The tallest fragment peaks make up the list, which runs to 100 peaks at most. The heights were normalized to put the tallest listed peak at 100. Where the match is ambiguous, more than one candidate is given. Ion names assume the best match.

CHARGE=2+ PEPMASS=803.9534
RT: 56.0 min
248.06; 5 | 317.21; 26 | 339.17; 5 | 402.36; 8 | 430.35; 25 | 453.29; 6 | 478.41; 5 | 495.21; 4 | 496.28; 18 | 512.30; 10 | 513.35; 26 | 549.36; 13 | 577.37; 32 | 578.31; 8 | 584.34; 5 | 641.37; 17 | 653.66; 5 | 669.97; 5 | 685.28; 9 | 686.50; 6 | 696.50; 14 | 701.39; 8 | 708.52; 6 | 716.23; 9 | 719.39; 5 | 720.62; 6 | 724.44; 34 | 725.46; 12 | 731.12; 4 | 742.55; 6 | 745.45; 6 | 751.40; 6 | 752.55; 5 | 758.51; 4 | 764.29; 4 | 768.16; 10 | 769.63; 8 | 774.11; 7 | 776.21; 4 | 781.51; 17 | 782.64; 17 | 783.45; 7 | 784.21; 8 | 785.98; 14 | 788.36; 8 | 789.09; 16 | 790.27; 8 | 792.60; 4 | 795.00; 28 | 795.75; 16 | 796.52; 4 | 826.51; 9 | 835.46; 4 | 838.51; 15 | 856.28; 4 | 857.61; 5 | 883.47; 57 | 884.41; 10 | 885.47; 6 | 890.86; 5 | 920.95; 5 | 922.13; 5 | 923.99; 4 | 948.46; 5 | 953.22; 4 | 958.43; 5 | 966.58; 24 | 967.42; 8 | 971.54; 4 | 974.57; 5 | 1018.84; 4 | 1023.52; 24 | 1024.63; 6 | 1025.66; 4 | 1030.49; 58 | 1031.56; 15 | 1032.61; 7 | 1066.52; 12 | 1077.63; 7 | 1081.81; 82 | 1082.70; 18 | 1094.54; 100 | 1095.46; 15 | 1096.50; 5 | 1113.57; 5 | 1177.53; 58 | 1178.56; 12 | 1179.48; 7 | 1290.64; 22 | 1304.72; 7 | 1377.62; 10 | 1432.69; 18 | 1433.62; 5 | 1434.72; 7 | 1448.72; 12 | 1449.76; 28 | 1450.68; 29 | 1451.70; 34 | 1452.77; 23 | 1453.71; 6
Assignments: b1 317.21, a2 402.36, b2 430.35, y4-H2O 495.21, y4-NH3 496.28, y4 513.35, a3 549.36, b3 577.37, b3 13C 578.31, y5 584.34, y6 641.37, a4 696.50, b4 724.44, b4 13C 725.46, y7-H2O 751.40, b5 781.51, prec-H2O^2+ 795.00, y8 826.51, b6 838.51, y9 883.47, y9 13C 884.41, b7-H2O 948.46, b7 966.58, b7 13C 967.42, b8 1023.52, b8 13C 1024.63, y10 1030.49, y10 13C 1031.56, b9-NH3 1077.63, b9 1094.54, b9 13C 1095.46, y11 1177.53, y11 13C 1178.56, y12 1290.64, b11 1304.72, b12 1432.69, b12 13C 1433.62
Sequence: [+229.1629]-SLFFGGQGAPLQR
How sure: 99%
Bond coverage: 11 of 12
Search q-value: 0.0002
From protein: tRNA endonuclease ANKZF1 (Ankzf1, Q80UU1)
Location: 328-340

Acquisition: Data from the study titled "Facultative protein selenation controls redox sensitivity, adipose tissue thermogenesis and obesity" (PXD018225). The sample comes from Mus musculus. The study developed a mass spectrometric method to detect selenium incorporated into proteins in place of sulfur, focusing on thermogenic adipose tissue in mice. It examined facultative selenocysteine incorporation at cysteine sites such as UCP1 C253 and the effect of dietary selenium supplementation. Digestion was done with trypsin. Tandem mass spectra were obtained on LTQ Orbitrap Velos by means of CID fragmentation. Low-resolution MS/MS; allow 0.5 m/z on fragment masses.